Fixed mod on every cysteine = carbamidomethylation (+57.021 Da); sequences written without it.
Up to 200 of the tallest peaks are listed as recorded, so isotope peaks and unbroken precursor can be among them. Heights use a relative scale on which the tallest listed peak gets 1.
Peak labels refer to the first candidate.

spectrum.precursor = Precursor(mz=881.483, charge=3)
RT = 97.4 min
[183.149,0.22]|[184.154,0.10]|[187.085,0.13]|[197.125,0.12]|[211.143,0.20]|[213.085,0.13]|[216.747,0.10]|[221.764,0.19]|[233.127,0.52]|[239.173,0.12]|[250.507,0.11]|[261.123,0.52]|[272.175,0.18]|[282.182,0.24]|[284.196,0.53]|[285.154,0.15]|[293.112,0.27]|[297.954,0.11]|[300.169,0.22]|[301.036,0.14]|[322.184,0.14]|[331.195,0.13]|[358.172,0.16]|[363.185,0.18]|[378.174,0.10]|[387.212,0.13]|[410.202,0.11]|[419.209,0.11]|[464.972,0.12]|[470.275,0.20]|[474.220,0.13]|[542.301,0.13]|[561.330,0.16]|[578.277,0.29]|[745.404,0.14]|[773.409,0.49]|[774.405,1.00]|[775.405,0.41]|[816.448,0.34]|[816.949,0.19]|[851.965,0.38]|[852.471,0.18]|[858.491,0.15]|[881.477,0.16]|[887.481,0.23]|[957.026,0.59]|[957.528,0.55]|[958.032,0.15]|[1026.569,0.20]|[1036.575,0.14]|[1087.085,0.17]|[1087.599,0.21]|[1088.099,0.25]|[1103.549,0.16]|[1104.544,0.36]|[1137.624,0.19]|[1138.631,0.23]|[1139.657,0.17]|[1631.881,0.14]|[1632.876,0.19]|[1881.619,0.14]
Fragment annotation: {"363.185": "y3 +SEK", "578.277": "y5 +SQ", "887.481": "y8 +LPV", "1137.624": "y10 +HL", "1631.881": "y14", "816.448": "y14 2+", "851.965": "y15 2+ +A", "957.026": "y17 2+ +PI", "1087.085": "y19 2+ +PY", "284.196": "b3 +GII", "470.275": "b4 +W", "474.220": "y4-NH3", "282.182": "int PIA", "358.172": "int PYP", "816.949": "y14 2+ iso1", "852.471": "y15 2+ iso1", "957.528": "y17 2+ iso1", "958.032": "y17 2+ iso2", "1138.631": "y10 iso1", "1632.876": "y14 iso1"}
Ranking:
1. GIIWPYPIAPFHLHLLPVSQSEK (0.90)
PTMs: none | Chemical formula: C129H192N30O30 | Calculated mass: 2641.4421 Da | Share of listed intensity explained: 38% | Organism: Nitrospira moscoviensis | Observed mass: 2641.427 Da | Order not shown by the fragments: G1-I3, P5-Y6, P7-I8, P10-L13, H14-L15, L16-V18, S19-Q20, S21-K23

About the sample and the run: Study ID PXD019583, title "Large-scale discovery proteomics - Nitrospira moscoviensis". The sample under study is from Nitrospira moscoviensis. The sample: run type: fraction series; strain: M-1; genome: NZ_CP011801.1; material: cells; medium: NOB mineral salts medium with nitrite; setting: membrane bioreactor, steady state; extract: soluble protein fraction, high pH reversed-phase fractionated; fraction: high pH fraction 8. Enzyme: trypsin. The instrument in this experiment was Q Exactive.